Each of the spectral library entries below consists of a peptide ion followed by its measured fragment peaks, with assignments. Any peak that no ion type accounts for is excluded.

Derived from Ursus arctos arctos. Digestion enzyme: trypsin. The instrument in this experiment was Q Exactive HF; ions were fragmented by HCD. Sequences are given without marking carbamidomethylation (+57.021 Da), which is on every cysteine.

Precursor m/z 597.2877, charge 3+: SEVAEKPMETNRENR
171.112; 4.5 <int. VA>
173.090; 2.9 <int. AE-CO>
175.118; 8.4 <y1>
189.087; 29.1 <a2>
201.086; 4.1 <int. AE>
217.082; 58.4 <b2>
289.161; 14.8 <y2>
316.150; 15.7 <b3>
387.184; 3.1 <b4>
395.205; 3.9 <y6²⁺>
492.239; 6.0 <y12³⁺>
525.264; 21.0 <y13³⁺>
565.260; 7.2 <y9-NH3²⁺>
568.275; 3.6 <y14³⁺>
573.770; 70.6 <y9²⁺>
629.305; 6.1 <y10-NH3²⁺>
637.818; 37.1 <y10²⁺>
693.331; 7.3 <y11-H2O²⁺>
702.338; 44.9 <y11²⁺>
728.858; 3.6 <y12-H2O²⁺>
729.346; 5.9 <y12-NH3²⁺>
737.856; 100.0 <y12²⁺>
778.875; 7.7 <y13-NH3²⁺>
787.391; 38.0 <y13²⁺>
1129.499; 10.1 <y9-NH3>
1146.535; 3.8 <y9>
Reliability: 0.99